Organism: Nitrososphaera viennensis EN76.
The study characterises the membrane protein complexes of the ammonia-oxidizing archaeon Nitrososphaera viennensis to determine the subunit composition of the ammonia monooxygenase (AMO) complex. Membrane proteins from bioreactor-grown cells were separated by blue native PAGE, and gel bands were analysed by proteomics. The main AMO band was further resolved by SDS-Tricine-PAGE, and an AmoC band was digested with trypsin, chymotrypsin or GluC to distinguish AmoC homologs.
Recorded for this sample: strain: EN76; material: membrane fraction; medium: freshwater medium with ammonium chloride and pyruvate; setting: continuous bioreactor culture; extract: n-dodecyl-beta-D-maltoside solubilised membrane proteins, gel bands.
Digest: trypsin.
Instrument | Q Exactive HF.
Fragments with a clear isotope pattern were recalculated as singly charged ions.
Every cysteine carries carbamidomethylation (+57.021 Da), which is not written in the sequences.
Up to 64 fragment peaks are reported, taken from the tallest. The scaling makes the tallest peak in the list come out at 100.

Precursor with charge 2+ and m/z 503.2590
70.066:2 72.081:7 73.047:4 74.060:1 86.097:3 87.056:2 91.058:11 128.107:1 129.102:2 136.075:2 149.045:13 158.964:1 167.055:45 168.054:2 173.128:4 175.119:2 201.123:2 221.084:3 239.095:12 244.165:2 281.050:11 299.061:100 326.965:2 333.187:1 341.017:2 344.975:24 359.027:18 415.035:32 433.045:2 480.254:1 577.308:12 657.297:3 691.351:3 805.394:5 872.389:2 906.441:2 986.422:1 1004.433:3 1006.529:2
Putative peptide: VTNNPFASR (prob. 0.90)
Molecular formula: C43H68N14O14
Calculated mass: 1004.5039 Da
Precursor mass error: -0.5 ppm
Intensity explained: 13%
Backbone bonds with an ion: 7 of 8
Protein match: Uncharacterized protein (NVIE_029910, A0A060HP49)
Position in protein: 238-246
Species: Nitrososphaera viennensis
Interpreted peaks: 175.119: y1, 333.187: y3, 480.254: y4, 577.308: y5, 691.351: y6, 805.394: y7, 906.441: y8, 201.123: b2, 173.128: a2, 70.066: imm P, 72.081: imm V, 74.060: imm T, 87.056: imm N